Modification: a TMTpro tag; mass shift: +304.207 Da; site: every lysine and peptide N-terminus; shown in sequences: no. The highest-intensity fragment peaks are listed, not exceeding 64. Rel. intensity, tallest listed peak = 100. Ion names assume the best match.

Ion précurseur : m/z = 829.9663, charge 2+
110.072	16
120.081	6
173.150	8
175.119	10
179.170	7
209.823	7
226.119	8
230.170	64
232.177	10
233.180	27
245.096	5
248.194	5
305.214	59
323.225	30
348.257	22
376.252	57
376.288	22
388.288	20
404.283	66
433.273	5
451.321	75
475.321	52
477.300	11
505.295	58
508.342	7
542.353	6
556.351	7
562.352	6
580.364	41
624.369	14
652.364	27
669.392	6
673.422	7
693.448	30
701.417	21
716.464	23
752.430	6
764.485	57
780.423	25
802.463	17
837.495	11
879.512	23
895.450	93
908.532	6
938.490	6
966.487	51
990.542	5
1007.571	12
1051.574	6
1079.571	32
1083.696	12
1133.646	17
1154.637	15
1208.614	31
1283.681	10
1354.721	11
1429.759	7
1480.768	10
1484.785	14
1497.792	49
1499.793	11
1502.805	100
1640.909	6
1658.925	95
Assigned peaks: 120.081 F immonium, 305.214 whole tag, 348.257 a1, 376.252 b1, 451.321 y1, 477.300 a2, 505.295 b2, 562.352 y2-H2O, 580.364 y2, 624.369 a3, 652.364 b3, 693.448 y3, 752.430 a4, 764.485 y4, 780.423 b4, 879.512 y5, 895.450 b5, 938.490 a6, 966.487 b6, 990.542 y6-NH3, 1007.571 y6, 1051.574 a7, 1079.571 b7, 1154.637 y7, 1208.614 b8, 1283.681 y8, 1658.925 precursor
Peptide call: AEFQDALEK
How sure: 99%
Competing matches: none
Mods: only the fixed ones; Chemical formula: C62[13C]14H121N13[15N]4O23; Theoretical neutral mass: 1657.9172 Da; Mass error: +0.5 ppm; Bond coverage: 8 of 8; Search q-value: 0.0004; Order taken from the database: none

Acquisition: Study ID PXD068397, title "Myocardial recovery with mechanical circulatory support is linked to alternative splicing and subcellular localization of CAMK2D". The analysed material came from Homo sapiens. Digestion of the proteins employed trypsin. Instrument: Q Exactive HF-X. Multiply charged fragments may be listed at their singly charged m/z, since the data were charge-deconvoluted.